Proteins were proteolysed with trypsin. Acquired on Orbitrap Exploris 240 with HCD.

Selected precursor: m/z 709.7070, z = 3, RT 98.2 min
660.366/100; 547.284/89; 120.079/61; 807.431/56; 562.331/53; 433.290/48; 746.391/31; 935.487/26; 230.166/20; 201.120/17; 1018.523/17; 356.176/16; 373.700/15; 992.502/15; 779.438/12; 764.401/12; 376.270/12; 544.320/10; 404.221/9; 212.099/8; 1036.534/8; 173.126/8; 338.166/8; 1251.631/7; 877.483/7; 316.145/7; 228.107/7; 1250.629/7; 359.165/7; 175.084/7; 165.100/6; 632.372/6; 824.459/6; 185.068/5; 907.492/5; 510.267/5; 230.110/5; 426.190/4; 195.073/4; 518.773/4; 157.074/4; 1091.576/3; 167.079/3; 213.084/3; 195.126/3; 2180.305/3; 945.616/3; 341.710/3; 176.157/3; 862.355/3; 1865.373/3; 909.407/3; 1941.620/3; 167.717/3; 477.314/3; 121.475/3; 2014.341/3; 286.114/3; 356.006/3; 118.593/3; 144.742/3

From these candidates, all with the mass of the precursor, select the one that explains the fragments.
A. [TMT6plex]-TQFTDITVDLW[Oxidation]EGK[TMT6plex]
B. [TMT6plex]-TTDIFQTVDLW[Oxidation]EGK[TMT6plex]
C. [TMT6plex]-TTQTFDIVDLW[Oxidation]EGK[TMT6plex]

Option: B; peptide: [TMT6plex]-TTDIFQTVDLW[Oxidation]EGK[TMT6plex].

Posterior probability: 90%
Peak assignments:
y1: 376.270
y2: 433.290
y3: 562.331
y4: 764.401
y5: 877.483
y6: 992.502
y7: 1091.576
b3: 547.284
b4: 660.366
b5: 807.431
b6: 935.487
b7: 1036.534
b9: 1250.629
y3-18: 544.320
y4-18: 746.391
y4-18(2+): 373.700
b7-18: 1018.523
a4: 632.372
a5: 779.438
a6: 907.492
int TV-28: 173.126
int TV: 201.120
int QT-18: 212.099
int QT: 230.110
int TVD: 316.145
F immonium: 120.079
intact tag: 230.166
b9 M+1: 1251.631